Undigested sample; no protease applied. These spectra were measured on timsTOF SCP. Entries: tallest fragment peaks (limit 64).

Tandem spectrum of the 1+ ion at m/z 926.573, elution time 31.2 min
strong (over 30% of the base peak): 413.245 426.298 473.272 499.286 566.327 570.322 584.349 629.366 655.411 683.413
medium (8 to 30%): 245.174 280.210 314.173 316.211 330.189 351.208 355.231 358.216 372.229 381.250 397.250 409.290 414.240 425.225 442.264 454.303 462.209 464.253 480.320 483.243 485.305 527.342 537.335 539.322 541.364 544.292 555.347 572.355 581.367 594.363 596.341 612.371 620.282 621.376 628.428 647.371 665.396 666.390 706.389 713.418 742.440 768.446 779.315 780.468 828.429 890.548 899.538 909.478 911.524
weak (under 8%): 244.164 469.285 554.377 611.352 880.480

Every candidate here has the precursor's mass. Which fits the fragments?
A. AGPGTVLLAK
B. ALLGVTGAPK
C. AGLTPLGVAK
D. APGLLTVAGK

Choice B, ALLGVTGAPK.

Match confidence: 0.99
Matched peaks:
* 244.164 = y2
* 355.231 = b4
* 372.229 = y4
* 454.303 = b5
* 473.272 = y5
* 537.335 = b6-18
* 555.347 = b6
* 572.355 = y6
* 594.363 = b7-18
* 611.352 = y7-18
* 612.371 = b7
* 629.366 = y7
* 655.411 = a8
* 665.396 = b8-18
* 683.413 = b8
* 742.440 = y8
* 780.468 = b9